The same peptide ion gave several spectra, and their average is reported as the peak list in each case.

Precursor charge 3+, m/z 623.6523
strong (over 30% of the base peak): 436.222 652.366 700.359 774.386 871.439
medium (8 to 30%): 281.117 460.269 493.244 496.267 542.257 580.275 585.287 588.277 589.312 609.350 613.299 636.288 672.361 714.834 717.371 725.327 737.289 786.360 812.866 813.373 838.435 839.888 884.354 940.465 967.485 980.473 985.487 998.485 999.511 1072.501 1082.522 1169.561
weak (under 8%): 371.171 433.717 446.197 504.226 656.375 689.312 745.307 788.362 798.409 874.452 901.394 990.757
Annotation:
871.439  y8
436.222  y8 2+
700.359  b6
774.386  y7
585.287  y11 2+
717.371  y6
1169.561  y11
813.373  y15-NH3 2+
980.473  b9-H2O
998.485  b9
786.360  y14 2+
985.487  y9
1072.501  y10
672.361  a6
493.244  y9 2+
460.269  y4
812.866  y15-H2O 2+
589.312  y5
371.171  int(C[+57.0215]LP)
Candidate sequences:
1. ILAEC[+57.0215]LPSNPGQEELAK (secure, 99%)
Modifications: carbamidomethylation on C5
Calculated monoisotopic mass: 1867.9350 Da
Intensity explained: 59%
Cleavages seen: 9 of 16

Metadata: Sample organism: Zea mays. Fragmentation method: CID.